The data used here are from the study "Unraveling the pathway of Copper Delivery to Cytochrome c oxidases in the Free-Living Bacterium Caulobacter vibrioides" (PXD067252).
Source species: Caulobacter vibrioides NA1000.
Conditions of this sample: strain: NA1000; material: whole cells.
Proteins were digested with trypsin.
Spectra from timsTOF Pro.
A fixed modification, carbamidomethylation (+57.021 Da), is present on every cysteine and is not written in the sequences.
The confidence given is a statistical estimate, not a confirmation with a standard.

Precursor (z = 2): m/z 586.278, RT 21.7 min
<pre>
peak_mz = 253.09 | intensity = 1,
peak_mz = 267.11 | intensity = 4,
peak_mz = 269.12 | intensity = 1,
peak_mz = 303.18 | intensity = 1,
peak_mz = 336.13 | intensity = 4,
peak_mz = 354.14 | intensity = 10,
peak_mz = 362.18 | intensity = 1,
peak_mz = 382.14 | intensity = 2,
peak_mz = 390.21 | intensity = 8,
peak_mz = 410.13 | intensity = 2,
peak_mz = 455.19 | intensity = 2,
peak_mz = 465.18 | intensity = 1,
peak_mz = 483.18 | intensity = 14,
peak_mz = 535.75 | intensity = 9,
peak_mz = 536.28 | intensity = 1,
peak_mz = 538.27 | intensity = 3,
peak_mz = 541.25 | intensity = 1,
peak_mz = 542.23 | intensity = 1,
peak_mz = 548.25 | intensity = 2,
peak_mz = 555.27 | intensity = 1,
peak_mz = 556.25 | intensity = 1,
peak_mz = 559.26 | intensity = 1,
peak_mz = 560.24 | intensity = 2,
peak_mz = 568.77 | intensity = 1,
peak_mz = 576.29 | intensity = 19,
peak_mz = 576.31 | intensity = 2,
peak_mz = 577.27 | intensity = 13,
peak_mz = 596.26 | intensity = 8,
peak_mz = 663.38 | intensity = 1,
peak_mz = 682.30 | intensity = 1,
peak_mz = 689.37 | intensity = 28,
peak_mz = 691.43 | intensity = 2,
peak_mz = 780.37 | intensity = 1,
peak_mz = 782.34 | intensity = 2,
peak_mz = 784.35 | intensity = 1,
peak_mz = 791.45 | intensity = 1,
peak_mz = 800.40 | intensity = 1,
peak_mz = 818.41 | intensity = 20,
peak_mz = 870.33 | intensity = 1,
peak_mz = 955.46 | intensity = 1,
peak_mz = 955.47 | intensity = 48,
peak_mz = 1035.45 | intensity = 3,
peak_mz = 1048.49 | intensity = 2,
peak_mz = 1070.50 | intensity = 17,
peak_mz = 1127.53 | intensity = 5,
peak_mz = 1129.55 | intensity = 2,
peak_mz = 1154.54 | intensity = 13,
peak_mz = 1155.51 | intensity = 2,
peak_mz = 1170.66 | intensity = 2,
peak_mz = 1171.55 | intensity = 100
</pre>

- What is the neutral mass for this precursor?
  The calculation (m/z − 1.00728) × 2 returns 1170.541 Da.

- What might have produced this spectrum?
  TDHELWSQR (99%)

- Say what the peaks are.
  * 303.18 = y2
* 390.21 = y3
* 576.29 = y4
* 689.37 = y5
* 818.41 = y6
* 955.47 = y7
* 1070.50 = y8
* 535.75 = y8(2+)
* 354.14 = b3
* 483.18 = b4
* 596.26 = b5
* 782.34 = b6
* 559.26 = y4-NH3
* 800.40 = y6-H2O
* 336.13 = b3-H2O
* 455.19 = a4
* 577.27 = prec-H2O(2+)
* 1171.55 = prec
* 253.09 = internal DH
* 267.11 = internal HE

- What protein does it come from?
  DUF2491 domain-containing protein (CCNA_02449, A0A0H3C9T3), residues 111 to 119.

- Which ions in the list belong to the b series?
  b3, b4, b5 and b6.

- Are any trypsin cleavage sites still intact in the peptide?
  Missed cleavages: none.

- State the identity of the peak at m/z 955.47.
  That's y7 at m/z 955.47, in other words the last 7 residues (HELWSQR), charge 1+.